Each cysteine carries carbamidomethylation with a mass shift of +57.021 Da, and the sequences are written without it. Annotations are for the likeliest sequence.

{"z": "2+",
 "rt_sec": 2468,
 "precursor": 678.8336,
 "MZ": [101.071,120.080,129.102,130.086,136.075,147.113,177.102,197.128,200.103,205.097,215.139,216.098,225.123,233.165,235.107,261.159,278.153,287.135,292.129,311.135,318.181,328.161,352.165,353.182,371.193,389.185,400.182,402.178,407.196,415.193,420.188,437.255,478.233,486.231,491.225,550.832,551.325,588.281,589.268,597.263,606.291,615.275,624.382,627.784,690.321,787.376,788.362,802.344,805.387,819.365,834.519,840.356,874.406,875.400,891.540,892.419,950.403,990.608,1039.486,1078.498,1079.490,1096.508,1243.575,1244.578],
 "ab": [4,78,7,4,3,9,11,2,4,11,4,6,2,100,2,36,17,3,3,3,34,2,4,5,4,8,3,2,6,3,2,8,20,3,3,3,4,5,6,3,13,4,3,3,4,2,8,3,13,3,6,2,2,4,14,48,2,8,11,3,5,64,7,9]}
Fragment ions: 147.113 is y1, 278.153 is y2, 407.196 is y3, 478.233 is y4, 606.291 is y5, 805.387 is y7, 892.419 is y8, 1039.486 is y9, 1096.508 is y10, 1243.575 is y11, 261.159 is b2, 318.181 is b3, 129.102 is y1-H2O, 130.086 is y1-NH3, 389.185 is y3-H2O, 588.281 is y5-H2O, 589.268 is y5-NH3, 787.376 is y7-H2O, 788.362 is y7-NH3, 874.406 is y8-H2O, 875.400 is y8-NH3, 1078.498 is y10-H2O, 1079.490 is y10-NH3, 233.165 is a2, 177.102 is internal FG-CO, 200.103 is internal QA, 205.097 is internal FG, 216.098 is internal SQ, 235.107 is internal FS, 287.135 is internal SQA, 292.129 is internal GFS, 328.161 is internal QAQ, 352.165 is internal FGF, 400.182 is internal AQAE, 415.193 is internal SQAQ, 420.188 is internal GFSQ, 101.071 is Q immonium, 120.080 is F immonium, 1244.578 is y11 iso1
Sequence: LFGFSQAQAEMK [very high]
Modifications: none
Elemental formula: C61H93N15O18S
Mass error: -1.3 ppm
Bonds covered: 10 of 11
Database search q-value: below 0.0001

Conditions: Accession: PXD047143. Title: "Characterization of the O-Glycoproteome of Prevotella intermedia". The sample derives from Prevotella intermedia ATCC 25611 = DSM 20706. Recorded for this sample: strain: ATCC 25611. Proteins were digested with trypsin. Data were collected on Orbitrap Fusion Lumos.